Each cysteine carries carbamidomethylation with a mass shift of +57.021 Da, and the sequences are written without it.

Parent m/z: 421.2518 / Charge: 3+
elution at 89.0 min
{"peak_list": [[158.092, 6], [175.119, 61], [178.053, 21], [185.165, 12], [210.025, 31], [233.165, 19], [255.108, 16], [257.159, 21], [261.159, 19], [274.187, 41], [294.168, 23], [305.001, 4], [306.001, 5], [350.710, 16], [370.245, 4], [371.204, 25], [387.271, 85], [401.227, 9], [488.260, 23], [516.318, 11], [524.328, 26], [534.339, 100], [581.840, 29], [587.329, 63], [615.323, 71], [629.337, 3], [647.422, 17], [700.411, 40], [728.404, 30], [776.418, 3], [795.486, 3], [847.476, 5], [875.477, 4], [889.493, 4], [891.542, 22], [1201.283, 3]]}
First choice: VDRPFLFLVR
Confidence in the match: very high, 99%
Monoisotopic mass: 1260.7343 Da
Precursor error: -0.6 ppm
Explained intensity: 80%
Protein match: Pigment epithelium-derived factor (LOC106603571, A0A1S3RKU6)
Protein positions: 437-446
Taxon: Salmo salar
Neutral mass: 1260.734 Da
Order not shown by the fragments: P4-F5
Marked peaks: [(158.092, "y1-NH3"), (175.119, "y1"), (233.165, "int FL-CO"), (257.159, "y2-NH3"), (261.159, "int FL"), (274.187, "y2"), (370.245, "y3-NH3"), (371.204, "b3"), (387.271, "y3"), (401.227, "int RPF"), (524.328, "y8++"), (534.339, "y4"), (581.840, "y9++"), (587.329, "a5"), (615.323, "b5"), (647.422, "y5"), (700.411, "a6"), (728.404, "b6"), (847.476, "a7"), (875.477, "b7"), (891.542, "y7")]

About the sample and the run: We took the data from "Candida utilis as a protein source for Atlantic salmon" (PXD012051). Source organism: Salmo salar. The sample: material: blood plasma. Digestion enzyme: trypsin. Spectrometer: Q Exactive.